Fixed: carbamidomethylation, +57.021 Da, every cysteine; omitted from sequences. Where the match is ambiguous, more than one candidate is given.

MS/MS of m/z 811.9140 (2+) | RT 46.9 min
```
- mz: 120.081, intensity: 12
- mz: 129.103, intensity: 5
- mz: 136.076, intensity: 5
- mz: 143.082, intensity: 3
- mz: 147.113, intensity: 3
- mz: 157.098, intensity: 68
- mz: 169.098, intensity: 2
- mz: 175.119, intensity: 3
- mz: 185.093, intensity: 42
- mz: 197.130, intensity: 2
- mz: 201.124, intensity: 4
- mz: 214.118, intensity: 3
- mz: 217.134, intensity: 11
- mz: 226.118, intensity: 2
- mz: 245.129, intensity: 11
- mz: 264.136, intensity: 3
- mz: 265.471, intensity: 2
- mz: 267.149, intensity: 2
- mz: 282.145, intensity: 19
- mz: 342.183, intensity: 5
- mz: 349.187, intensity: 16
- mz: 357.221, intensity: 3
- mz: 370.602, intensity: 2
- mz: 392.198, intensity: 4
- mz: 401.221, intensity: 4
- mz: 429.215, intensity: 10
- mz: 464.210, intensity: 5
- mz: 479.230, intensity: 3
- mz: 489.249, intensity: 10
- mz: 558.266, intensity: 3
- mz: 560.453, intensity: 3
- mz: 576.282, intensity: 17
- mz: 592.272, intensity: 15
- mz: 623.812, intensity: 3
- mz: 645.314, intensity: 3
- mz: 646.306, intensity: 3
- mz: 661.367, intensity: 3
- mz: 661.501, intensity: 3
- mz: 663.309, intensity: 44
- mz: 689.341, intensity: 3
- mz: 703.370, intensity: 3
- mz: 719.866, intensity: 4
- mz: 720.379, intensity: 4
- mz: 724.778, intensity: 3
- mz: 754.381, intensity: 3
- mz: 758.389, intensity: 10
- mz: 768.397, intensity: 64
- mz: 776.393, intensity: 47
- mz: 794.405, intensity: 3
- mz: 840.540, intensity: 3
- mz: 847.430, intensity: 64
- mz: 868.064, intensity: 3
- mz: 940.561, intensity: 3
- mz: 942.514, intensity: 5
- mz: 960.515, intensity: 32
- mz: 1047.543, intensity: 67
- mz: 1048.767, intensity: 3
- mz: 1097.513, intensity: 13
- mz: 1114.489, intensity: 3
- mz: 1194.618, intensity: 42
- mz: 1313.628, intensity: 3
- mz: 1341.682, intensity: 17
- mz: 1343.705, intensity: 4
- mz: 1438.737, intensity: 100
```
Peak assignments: y1 +R 175.119, y3 +SS 349.187, y4 +D 464.210, y5 +Q 592.272, y10 1047.543, y11 +F 1194.618, y12 +F 1341.682, y13 +P 1438.737, y13(2+) 719.866, y14(2+) +P 768.397, b2 +SP 185.093, b3 +P 282.145, b4 +F 429.215, b5 +F 576.282, b6 +S 663.309, b7 +L 776.393, b8 +A 847.430, b9 +L 960.515, y2-NH3 245.129, b3-H2O 264.136, b5-H2O 558.266, b7-H2O 758.389, b9-H2O 942.514, a2 157.098, a4 401.221, SL internal 201.124, PPF internal 342.183, PFF internal 392.198, PFFS internal 479.230, PPFF internal 489.249, immonium F 120.081
Proposed peptide: SPPFFSLALAQDSSR - 99%
Modifications: none
Calculated monoisotopic mass: 1621.8100 Da
Mass error: +2.1 ppm
Share of listed intensity explained: 87%
Protein: Protein FAM53C (FAM53C, Q9NYF3)
Location: 190-204
Residues whose order the peaks leave open: none

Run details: Species: Homo sapiens. Acquired with HCD fragmentation.